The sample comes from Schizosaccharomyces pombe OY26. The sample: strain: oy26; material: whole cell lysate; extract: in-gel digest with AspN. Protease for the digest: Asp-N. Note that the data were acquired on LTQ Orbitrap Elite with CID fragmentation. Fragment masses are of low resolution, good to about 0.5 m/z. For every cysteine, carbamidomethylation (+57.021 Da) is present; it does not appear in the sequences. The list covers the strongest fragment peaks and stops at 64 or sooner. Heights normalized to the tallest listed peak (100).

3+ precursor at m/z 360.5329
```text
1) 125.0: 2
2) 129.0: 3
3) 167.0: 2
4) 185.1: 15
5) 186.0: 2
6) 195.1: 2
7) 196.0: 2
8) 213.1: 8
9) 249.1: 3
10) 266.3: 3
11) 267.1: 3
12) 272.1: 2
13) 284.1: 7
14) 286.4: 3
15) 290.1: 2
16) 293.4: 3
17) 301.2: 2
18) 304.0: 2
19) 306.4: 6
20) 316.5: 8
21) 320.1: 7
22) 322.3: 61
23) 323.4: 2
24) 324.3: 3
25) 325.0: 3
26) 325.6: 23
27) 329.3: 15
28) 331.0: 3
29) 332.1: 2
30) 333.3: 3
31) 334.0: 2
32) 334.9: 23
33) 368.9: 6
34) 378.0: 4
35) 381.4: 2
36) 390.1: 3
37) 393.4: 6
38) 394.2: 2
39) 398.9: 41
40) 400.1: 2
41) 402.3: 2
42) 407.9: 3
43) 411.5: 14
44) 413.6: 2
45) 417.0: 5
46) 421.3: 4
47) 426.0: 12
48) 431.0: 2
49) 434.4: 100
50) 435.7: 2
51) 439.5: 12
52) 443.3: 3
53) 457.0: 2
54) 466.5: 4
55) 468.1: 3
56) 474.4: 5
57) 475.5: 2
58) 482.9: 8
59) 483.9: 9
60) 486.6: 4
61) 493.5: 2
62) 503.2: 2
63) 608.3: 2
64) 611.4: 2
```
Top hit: DPAGQHLTKI
Estimated confidence: secure, 99%
Alternative assignments: none found
Modifications: none; Calculated monoisotopic mass: 1078.5771 Da; Matched intensity: 47%; Cleavages seen: 3 of 9; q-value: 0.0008; Organism: Schizosaccharomyces pombe; Measured neutral mass: 1078.577 Da; Residues the ladder does not order: G4-I10
Assignments:
y7++	398.9
y8++ +A	434.4
y9+++ +P	322.3
b2 +DP	213.1
b3 +A	284.1
a2	185.1